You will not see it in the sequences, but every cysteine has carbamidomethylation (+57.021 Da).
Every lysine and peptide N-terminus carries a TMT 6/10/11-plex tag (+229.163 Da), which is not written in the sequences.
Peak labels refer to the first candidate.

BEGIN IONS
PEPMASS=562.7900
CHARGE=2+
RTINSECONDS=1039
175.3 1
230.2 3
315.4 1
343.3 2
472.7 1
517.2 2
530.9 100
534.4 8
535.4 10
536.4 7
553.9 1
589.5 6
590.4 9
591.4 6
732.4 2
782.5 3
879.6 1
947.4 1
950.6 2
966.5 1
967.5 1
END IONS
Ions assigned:
y1	175.3
y7	782.5
b1	343.3
b5	732.4
b6	879.6
b7	950.6
a1	315.4
Hits:
  LTCAGM[+15.9949]AR [0.75]
  something unlisted [0.25]
Precursor neutral mass: 1123.565 Da

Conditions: Sample: Mus musculus. Cross-sectional aging study of hearts from genetically diverse Diversity Outbred mice at 6, 12 and 18 months of age, combining transcriptome and TMT proteome data to find age-related changes and genetic loci modulating them. Ten mice of mixed age and sex were labelled per TMT 10-plex batch, and each batch was fractionated. The sample: strain: Diversity Outbred; material: heart; mixed in run: 10 mice of ages 6, 12 and 18 months, both sexes. Proteolytic enzyme: trypsin. For these measurements the instrument was Orbitrap Fusion and fragmentation was done by CID. The fragment scans are low resolution (about ±0.5 m/z).